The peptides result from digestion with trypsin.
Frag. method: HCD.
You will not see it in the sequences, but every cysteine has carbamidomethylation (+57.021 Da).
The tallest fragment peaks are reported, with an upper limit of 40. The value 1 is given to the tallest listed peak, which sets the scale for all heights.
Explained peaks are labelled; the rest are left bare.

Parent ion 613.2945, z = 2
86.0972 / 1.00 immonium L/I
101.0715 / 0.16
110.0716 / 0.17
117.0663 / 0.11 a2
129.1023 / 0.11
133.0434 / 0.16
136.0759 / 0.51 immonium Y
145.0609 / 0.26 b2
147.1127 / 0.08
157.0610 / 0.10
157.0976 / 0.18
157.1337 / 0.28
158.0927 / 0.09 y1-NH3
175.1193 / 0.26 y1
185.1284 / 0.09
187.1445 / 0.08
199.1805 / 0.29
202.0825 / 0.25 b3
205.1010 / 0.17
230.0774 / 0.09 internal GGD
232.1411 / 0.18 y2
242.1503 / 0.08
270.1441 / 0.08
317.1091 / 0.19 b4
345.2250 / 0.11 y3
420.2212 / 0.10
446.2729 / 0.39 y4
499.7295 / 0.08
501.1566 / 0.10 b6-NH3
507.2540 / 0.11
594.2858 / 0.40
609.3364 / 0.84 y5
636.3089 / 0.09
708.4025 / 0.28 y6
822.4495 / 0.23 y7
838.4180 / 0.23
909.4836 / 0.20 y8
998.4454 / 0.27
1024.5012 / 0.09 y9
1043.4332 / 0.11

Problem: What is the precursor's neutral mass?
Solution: 1224.574 Da, i.e. (m/z − 1.00728) × 2.

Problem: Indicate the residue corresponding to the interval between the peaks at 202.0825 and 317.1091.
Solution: gap=115.0266; residue=aspartate (D); residue mass=115.0269

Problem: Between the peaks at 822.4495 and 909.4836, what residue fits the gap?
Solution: gap=87.0341; residue=serine (S); residue mass=87.0320

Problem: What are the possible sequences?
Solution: SGGDSNVYTLGR - 99%

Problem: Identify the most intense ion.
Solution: It is immonium L/I at m/z 86.0972: the immonium ion of leucine or isoleucine.

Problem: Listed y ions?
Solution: y1, y2, y3, y4, y5, y6, y7, y8 and y9.